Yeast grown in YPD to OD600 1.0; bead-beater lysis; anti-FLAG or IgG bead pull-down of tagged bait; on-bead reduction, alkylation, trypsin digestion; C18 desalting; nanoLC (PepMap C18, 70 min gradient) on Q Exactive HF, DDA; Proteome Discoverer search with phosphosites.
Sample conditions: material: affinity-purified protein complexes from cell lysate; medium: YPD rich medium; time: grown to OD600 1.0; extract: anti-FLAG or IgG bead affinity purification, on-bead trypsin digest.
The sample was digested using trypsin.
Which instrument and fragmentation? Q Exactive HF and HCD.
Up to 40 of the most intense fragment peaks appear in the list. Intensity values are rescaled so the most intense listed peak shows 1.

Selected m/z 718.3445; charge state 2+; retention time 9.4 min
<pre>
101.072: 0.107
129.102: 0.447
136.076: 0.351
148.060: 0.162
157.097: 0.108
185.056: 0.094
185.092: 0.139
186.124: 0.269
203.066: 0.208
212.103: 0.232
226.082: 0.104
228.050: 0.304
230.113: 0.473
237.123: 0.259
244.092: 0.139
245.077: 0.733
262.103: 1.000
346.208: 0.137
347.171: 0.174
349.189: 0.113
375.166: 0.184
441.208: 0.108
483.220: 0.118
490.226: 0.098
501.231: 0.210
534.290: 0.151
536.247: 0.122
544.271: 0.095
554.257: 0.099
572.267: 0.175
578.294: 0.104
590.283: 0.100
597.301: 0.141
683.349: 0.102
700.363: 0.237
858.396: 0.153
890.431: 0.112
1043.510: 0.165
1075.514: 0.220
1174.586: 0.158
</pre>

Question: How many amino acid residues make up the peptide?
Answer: Number of residues: 14.

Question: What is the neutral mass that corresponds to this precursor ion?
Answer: From (m/z − 1.00728) × 2 we get 1434.674 Da.

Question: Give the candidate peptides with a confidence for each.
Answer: GATYGKPTNQGVNE
Confidence: 99%
Lower-ranked matches: -

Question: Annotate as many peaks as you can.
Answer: 101.072 = a2; 129.102 = int. GV-CO; 136.076 = imm. Y; 148.060 = y1; 157.097 = int. GV; 186.124 = int. GK; 212.103 = b3-H2O; 230.113 = b3; 244.092 = y2-H2O; 245.077 = y2-NH3; 262.103 = y2; 349.189 = int. YGK; 375.166 = b4-H2O; 441.208 = int. PTNQ; 578.294 = b6; 597.301 = int. PTNQGV; 858.396 = y8; 890.431 = b9; 1043.510 = y10; 1075.514 = b11; 1174.586 = b12

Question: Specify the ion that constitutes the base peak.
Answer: m/z 262.103 represents y2, namely the last 2 residues (NE), charge 1+.

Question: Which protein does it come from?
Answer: Large ribosomal subunit protein eL15A (RPL15A, P05748), residues 78 to 91; the same sequence is also encoded elsewhere (other genes: 1).

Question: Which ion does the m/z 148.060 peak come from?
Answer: m/z: 148.060 | Ion: y1 | Description: the last residue (E), charge 1+